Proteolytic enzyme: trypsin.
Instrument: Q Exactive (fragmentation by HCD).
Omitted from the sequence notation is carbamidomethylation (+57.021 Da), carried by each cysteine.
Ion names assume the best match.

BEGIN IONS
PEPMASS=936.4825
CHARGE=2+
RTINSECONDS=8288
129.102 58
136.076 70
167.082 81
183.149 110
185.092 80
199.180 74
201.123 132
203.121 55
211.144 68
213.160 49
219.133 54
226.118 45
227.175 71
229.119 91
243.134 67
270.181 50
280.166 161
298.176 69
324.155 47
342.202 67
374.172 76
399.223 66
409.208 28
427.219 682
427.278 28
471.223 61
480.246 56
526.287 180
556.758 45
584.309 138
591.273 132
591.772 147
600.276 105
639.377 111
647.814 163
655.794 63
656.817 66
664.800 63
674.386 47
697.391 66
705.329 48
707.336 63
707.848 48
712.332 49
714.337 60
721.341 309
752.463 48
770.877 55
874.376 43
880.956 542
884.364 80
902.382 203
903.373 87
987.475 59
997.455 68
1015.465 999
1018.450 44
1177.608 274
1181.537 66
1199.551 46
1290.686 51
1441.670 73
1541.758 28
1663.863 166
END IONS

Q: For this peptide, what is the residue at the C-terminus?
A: Serine, S.

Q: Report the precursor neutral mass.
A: 1870.950 Da. Working: subtract the proton mass 1.00728 from the m/z, then multiply by 2.

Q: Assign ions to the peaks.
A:
y2	219.133
b8	902.382
b9	1015.465
b10(2+)	556.758
b11	1199.551
b11(2+)	600.276
b12(2+)	656.817
b13	1441.670
b13(2+)	721.341
b14(2+)	770.877
y2-18	201.123
b8-18	884.364
b9-18	997.455
b11-18	1181.537
b11-18(2+)	591.273
b12-18(2+)	647.814
b13-18(2+)	712.332
a9	987.475
int LPS-18	280.166
int LPS	298.176
int IEV	342.202
int PSIE	427.219
int PSIEV	526.287
b11-18(2+) iso1	591.772

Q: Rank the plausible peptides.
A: FGAHCESLLPSIEVLLS
Conf.: 99%

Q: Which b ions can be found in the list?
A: b8, b9, b10, b11, b12, b13 and b14.

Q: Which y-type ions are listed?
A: y2.